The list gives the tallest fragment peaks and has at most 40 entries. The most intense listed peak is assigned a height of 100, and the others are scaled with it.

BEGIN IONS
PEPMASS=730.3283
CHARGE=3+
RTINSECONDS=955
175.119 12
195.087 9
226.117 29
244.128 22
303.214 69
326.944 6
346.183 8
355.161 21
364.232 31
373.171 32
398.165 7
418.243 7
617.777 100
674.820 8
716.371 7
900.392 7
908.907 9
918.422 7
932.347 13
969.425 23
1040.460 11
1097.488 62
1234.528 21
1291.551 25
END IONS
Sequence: DKEPNADKSGNDSDEQLNGR
Confidence in the match: fairly confident, 90%
Mods: none | Chemical formula: C85H137N29O39 | Theoretical neutral mass: 2187.9628 Da | Bonds covered: 7 of 19 | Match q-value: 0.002 | Organism: Dreissena polymorpha
Interpreted peaks: y(1)+ = 175.119, b(2)-H2O+ = 226.117, b(2)+ = 244.128, y(3)+ = 346.183, b(3)-H2O+ = 355.161, b(3)+ = 373.171, internal-PNAD = 398.165, y(6)+ = 716.371, y(17)-NH3++ = 900.392, y(17)++ = 908.907, y(8)+ = 918.422, y(12)+ = 1291.551
Likely co-fragmented peptide: IIHGAGYSEDDKR/2 at m/z 730.86, with y(2)+ = 303.214, b(3)+ = 364.232, y(3)+ = 418.243, y(8)+ = 969.425, y(9)+ = 1040.460, y(10)+ = 1097.488

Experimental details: In terms of species, the sample is from Dreissena polymorpha. Peptides were generated by digestion with trypsin. Instrument used: Q Exactive.